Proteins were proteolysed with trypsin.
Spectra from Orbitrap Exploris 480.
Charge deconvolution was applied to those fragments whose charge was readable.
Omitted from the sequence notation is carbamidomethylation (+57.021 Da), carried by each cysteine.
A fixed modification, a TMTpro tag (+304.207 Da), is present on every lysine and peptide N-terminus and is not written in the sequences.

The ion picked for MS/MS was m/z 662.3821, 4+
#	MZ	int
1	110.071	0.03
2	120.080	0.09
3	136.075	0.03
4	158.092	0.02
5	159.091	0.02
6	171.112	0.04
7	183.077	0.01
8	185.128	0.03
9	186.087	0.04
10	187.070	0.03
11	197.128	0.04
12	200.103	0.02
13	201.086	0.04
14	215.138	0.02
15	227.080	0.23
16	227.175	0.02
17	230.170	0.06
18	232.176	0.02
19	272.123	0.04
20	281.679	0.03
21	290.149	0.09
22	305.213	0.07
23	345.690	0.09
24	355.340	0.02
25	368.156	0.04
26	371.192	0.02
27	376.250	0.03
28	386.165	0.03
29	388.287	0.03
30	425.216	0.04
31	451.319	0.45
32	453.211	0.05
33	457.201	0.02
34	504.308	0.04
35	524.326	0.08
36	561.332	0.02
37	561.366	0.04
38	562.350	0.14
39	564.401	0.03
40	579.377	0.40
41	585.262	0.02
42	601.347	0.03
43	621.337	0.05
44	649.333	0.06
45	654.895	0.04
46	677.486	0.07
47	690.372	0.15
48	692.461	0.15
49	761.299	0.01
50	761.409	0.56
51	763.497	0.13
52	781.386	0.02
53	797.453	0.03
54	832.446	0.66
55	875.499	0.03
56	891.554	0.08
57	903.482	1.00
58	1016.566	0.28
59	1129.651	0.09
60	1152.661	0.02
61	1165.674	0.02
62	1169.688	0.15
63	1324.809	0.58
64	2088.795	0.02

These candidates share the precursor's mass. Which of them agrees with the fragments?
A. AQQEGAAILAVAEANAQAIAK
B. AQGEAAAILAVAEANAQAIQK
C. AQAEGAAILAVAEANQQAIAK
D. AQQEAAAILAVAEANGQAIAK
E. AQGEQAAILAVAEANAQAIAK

B, sequence AQGEAAAILAVAEANAQAIQK. Matched b and y ions stand at 4 for A, 14 for B, 8 for C, 7 for D and 5 for E.

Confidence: 99%
Assignments:
mz,ion
903.482,b7
832.446,b6
761.409,b5
451.319,y1
579.377,y2
1016.566,b8
692.461,y3
690.372,b4
562.350,y2-NH3
763.497,y4
1129.651,b9
891.554,y5
305.213,cleaved tag
186.087,int QG
171.112,int AV
504.308,b2
201.086,int EA
272.123,int EAA
561.366,y2-H2O
281.679,y2-NH3++
376.250,b1
187.070,int GE
386.165,int QGEA
185.128,int AI
200.103,int AQ
227.175,int IL
561.332,b3
371.192,int AVAE
158.092,int QG-CO
183.077,int EA-H2O